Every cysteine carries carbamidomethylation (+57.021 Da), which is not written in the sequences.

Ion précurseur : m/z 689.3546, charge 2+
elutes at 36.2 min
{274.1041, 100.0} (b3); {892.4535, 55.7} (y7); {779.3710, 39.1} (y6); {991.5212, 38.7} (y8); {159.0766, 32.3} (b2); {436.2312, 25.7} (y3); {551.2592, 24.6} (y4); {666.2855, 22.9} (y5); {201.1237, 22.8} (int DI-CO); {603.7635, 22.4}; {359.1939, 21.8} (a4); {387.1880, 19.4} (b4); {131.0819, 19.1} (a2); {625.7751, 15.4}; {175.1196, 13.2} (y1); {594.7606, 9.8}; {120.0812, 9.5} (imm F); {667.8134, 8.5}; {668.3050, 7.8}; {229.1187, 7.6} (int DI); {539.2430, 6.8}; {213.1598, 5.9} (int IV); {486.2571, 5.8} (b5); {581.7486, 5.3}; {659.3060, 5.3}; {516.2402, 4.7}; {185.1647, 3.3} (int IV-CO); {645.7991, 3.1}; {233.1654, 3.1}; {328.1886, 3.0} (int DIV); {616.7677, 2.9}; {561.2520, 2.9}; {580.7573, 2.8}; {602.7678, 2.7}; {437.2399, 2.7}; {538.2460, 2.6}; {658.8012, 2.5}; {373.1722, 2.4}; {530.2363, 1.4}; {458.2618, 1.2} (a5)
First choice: SADIVLLDDNFR
Confidence in the match: very high
Modifications: none | Mass error: +0.8 ppm | Intensity explained: 80% | Bonds covered: 9 of 11 | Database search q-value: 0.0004 | Measured neutral mass: 1376.695 Da | Order not shown by the fragments: S1-A2, N10-F11

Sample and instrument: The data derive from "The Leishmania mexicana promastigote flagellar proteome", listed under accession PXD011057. The sample was sourced from Leishmania mexicana MHOM/GT/2001/U1103. Calcium shock and shearing, sucrose gradient centrifugation, 1% octylglucoside soluble/insoluble split; SDS-PAGE lanes cut into eight gel slices, TCEP/iodoacetamide, PNGase F deglycosylation, trypsin digestion, C18 desalting; Ultimate 3000 RSLCnano coupled to Q Exactive Orbitrap. Recorded for this sample: run type: fraction series; time: promastigote stage; material: deflagellated cell bodies; extract: detergent-soluble (1% octylglucoside supernatant); fraction: gel slice 3. Digested with trypsin. Mass spectrometer: Q Exactive.